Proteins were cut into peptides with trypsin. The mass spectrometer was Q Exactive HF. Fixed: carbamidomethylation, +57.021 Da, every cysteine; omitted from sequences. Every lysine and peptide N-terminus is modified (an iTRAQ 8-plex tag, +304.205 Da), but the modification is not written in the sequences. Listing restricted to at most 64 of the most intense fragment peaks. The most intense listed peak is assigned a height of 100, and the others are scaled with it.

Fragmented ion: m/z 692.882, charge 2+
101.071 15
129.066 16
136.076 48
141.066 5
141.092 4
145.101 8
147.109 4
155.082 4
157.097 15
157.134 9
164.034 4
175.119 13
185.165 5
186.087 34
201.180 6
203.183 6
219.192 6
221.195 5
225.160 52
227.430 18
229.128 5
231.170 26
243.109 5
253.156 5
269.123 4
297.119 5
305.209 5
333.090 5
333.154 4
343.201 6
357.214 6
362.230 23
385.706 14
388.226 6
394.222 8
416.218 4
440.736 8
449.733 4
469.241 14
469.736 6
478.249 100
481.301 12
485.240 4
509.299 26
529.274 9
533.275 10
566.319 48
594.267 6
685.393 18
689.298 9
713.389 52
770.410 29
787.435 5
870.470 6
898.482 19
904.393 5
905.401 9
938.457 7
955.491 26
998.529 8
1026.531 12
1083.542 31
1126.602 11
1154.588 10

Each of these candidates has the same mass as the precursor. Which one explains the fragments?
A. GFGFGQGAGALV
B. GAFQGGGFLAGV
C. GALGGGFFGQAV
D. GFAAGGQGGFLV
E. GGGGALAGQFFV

Answer A: GFGFGQGAGALV.

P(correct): 99%
Ions assigned:
b4 713.389
b3 566.319
int(GAG) 186.087
b9 1083.542
b5 770.410
b7 955.491
b2 509.299
y2 231.170
b1 362.230
b6 898.482
a4 685.393
imm Q 101.071
b8 1026.531
a2 481.301
b10 1154.588
a8 998.529
b7-NH3 938.457
a6 870.470
cleaved tag 305.209
int(GQG) 243.109
int(FGQ) 333.154